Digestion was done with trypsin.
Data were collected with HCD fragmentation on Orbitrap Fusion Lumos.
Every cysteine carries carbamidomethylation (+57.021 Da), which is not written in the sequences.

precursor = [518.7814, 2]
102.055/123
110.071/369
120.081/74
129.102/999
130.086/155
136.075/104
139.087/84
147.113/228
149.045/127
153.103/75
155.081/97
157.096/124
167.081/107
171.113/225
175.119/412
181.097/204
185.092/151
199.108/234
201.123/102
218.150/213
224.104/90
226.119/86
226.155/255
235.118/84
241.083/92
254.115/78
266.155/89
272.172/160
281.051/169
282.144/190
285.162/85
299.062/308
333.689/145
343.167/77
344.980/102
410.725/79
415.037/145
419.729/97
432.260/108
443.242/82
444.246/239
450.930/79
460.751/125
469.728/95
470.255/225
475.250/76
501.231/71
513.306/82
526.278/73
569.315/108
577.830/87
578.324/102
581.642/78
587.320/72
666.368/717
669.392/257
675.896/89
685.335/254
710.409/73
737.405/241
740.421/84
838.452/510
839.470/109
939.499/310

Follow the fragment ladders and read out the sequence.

Since the precursor at m/z 518.7814 has charge 2+, its neutral mass is 1035.548 Da.

y ladder (C-terminus first), start = water + proton (19.018):
y1 175.119: +156.101 = R
y3 432.260: +257.141 = a gap that may be E + K, or R + T (this step gives no order)
y4 569.315: +137.055 = H
y5 666.368: +97.053 = P
y6 737.405: +71.037 = A
y7 838.452: +101.047 = T
y8 939.499: +101.047 = T
Gap between the last y ion and the whole peptide (MH+): 97.06 = P

Combined: PTTAPH[257.141]R. These steps give only the mass of each gap.

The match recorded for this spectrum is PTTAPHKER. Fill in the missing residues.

257.141: KE, 257.138 by calculation
The peptide's calculated mass is 1035.546 Da.

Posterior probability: 0.99
Fragment assignments: [(175.12, "y1"), (432.26, "y3"), (569.32, "y4"), (285.16, "y4^2"), (666.37, "y5"), (333.69, "y5^2"), (737.41, "y6"), (838.45, "y7"), (419.73, "y7^2"), (939.50, "y8"), (470.26, "y8^2"), (199.11, "b2"), (410.73, "y7-18^2"), (181.10, "b2-18"), (282.14, "b3-18"), (171.11, "a2"), (102.06, "imm. E"), (110.07, "imm. H")]